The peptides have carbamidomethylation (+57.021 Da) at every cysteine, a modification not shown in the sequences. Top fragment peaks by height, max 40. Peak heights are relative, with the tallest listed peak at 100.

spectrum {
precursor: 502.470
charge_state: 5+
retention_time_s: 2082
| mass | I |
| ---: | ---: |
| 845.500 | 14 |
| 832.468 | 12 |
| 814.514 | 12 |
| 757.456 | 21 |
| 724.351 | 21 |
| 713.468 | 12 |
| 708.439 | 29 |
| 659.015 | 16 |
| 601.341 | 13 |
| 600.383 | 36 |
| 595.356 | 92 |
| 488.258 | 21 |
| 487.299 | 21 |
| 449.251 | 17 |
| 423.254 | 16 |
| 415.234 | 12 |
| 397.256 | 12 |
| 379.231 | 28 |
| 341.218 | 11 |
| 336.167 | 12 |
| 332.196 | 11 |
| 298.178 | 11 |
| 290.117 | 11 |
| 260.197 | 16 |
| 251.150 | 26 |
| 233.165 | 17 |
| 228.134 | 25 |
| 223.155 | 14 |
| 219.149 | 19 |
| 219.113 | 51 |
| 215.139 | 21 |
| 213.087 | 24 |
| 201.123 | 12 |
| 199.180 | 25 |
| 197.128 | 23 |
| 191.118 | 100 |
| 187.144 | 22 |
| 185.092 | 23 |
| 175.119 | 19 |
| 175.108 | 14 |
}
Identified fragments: y2 +LK at 260.197, y3 +H at 397.256, y5 +PT at 595.356, y6 +L at 708.439, y7 +H at 845.500, y7++ at 423.254, y12+++ at 488.258, y17+++ at 659.015, b2 +AF at 219.113, b3 +L at 332.196, b4-H2O at 415.234, a2 at 191.118, internal PD-CO at 185.092, internal LT-CO at 187.144, internal LT-H2O at 197.128, internal PD at 213.087, internal LT at 215.139, internal IH-CO at 223.155, internal IH at 251.150, internal PTH at 336.167, internal HLPT at 449.251
Match: AFLTTPDTAKDM[Oxidation]LEIHLPTHLK [high]
Mods: oxidation on M12 | Elemental formula: C113H182N28O34S | Theoretical neutral mass: 2507.3094 Da | Intensity explained: 63% | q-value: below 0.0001 | Organism: Aliivibrio salmonicida | Precursor neutral mass: 2507.314 Da

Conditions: The sample was sourced from Aliivibrio salmonicida LFI1238. Experimental condition: strain: LFI1238; medium: minimal medium with 1% beta-chitin as sole carbon source; time: mid-exponential phase. The proteins had been digested by trypsin. Which instrument and fragmentation? Q Exactive and HCD.